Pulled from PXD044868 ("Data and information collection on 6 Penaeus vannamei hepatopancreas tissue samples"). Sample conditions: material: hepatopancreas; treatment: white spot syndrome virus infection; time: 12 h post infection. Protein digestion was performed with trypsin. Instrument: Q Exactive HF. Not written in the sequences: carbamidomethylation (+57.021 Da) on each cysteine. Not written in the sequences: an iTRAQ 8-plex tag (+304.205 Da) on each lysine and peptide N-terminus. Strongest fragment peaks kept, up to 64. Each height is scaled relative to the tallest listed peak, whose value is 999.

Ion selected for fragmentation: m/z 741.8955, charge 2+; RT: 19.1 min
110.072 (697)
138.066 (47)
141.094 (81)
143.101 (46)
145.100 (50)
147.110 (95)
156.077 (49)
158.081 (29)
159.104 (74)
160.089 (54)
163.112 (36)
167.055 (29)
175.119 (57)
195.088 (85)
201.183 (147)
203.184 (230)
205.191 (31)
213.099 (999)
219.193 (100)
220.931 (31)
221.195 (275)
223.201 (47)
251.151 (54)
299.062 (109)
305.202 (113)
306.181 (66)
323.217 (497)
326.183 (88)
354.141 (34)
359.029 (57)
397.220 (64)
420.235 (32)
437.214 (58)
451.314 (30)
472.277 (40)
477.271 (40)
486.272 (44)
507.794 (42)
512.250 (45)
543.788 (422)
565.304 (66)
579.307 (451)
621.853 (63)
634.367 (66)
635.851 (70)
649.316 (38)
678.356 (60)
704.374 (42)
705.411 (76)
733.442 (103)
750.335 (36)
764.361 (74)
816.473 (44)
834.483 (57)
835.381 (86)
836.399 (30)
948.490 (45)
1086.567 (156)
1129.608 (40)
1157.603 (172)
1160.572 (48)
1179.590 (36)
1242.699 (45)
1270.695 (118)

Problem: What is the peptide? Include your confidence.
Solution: ISEVTHDAIHG
Match confidence: 99%

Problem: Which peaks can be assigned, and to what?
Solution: 213.099 = y(2) | 326.183 = y(3) | 397.220 = y(4) | 512.250 = y(5) | 649.316 = y(6) | 634.367 = b(3) | 733.442 = b(4) | 834.483 = b(5) | 486.272 = b(6)++ | 1086.567 = b(7) | 543.788 = b(7)++ | 1157.603 = b(8) | 579.307 = b(8)++ | 1270.695 = b(9) | 635.851 = b(9)++ | 704.374 = b(10)++ | 195.088 = y(2)-H2O | 816.473 = b(5)-H2O | 477.271 = b(6)-H2O++ | 1129.608 = a(8) | 1242.699 = a(9) | 251.151 = internal IH | 354.141 = internal THD | 437.214 = internal HDAI | 110.072 = H immonium

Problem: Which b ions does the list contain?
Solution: b3, b4, b5, b6, b7, b8, b9 and b10.